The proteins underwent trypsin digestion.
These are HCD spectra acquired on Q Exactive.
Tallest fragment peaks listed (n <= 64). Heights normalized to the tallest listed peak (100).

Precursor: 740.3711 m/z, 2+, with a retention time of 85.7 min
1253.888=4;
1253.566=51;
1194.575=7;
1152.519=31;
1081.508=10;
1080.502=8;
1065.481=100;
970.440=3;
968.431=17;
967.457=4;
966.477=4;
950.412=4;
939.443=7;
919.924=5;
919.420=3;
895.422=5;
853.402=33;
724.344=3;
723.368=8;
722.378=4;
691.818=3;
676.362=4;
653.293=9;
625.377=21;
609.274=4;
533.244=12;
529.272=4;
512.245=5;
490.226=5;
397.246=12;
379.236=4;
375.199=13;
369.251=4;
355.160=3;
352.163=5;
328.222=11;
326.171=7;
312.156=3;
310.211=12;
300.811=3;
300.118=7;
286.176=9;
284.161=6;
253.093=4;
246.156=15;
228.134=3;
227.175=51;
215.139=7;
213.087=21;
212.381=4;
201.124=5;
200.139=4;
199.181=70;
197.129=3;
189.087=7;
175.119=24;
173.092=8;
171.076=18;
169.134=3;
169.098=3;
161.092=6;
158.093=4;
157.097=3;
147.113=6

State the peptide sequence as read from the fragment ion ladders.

A neutral mass of 1478.728 Da follows from the precursor at m/z 740.3711 with charge 2+.

y ladder (C-terminus first), start = water + proton (19.018):
y1 175.119: +156.101 = R
y2 246.156: +71.037 = A
y3 375.199: +129.043 = E
y4 490.226: +115.027 = D
y5 653.293: +163.067 = Y
y7 853.402: +200.109 = a gap that could be L/I + S, or T + V
y8 968.431: +115.029 = D
y9 1065.481: +97.050 = P
y10 1152.519: +87.038 = S
y11 1253.566: +101.047 = T
Between the last y ion and the whole peptide (MH+): 226.17 = perhaps L/I + L/I

b series, N-terminal end first, starting from the mass of a proton (1.007):
b2 227.175: +226.168 = perhaps L/I + L/I
b3 328.222: +101.047 = T

Result: {226.168}TSPD{200.109}YDEAR, incomplete where a mass is shown.

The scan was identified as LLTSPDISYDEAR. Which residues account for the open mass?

226.168 Da is LL, whose residues add up to 226.168.
200.109 Da is IS, whose residues add up to 200.116.
Calculated mass 1478.725 Da; observed 1478.728 Da.

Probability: 0.99
Assigned peaks: 158.093 y1-NH3 | 161.092 int TS-CO | 171.076 int TS-H2O | 175.119 y1 | 189.087 int TS | 197.129 int LT-H2O | 199.181 a2 | 201.124 int IS | 213.087 int PD | 215.139 int LT | 227.175 b2 | 246.156 y2 | 300.118 int SPD | 310.211 b3-H2O | 326.171 int PDI | 328.222 b3 | 375.199 y3 | 397.246 b4-H2O | 490.226 y4 | 533.244 y9^2+ | 653.293 y5 | 853.402 y7 | 950.412 y8-H2O | 968.431 y8 | 1065.481 y9 | 1152.519 y10 | 1253.566 y11